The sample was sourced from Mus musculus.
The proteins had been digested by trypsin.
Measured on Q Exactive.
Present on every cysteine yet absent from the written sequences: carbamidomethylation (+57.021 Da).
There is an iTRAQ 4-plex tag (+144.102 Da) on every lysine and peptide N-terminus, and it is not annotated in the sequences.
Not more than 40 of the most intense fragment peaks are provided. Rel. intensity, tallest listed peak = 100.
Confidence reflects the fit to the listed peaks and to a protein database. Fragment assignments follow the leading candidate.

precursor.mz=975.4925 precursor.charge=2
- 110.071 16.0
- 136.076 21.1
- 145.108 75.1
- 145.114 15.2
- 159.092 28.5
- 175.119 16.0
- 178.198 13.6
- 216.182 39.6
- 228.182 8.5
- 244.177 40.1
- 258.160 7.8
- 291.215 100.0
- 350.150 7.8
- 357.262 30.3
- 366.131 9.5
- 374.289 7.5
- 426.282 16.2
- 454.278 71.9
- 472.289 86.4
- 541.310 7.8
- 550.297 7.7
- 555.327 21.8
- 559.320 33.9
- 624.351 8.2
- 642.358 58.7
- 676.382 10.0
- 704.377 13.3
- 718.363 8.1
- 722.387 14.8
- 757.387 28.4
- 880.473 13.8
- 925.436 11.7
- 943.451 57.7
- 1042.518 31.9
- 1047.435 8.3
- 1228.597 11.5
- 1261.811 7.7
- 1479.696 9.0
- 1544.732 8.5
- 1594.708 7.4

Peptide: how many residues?
14 amino acid residues.

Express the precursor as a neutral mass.
The calculation (m/z − 1.00728) × 2 returns 1948.970 Da.

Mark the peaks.
291.215 y1; 472.289 b3; 145.108 whole tag; 454.278 y2; 642.358 y4; 943.451 y7; 244.177 b1; 216.182 a1; 559.320 b4; 1042.518 y8; 357.262 b2; 159.092 W immonium; 757.387 y5; 555.327 y3; 136.076 Y immonium; 722.387 b5; 704.377 b5-18; 925.436 y7-18; 1228.597 y9; 366.131 internal-N[+0.9840]SY; 624.351 y4-18; 541.310 b4-18; 350.150 internal-YW

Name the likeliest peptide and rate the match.
1. VLN[+0.9840]SYWVGEDSTYK	0.99

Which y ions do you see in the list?
y1, y2, y3, y4, y5, y7, y8 and y9.

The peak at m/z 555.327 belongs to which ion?
The ion y3 accounts for m/z 555.327: the last 3 residues (TYK), charge 1+.

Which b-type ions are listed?
b1, b2, b3, b4 and b5.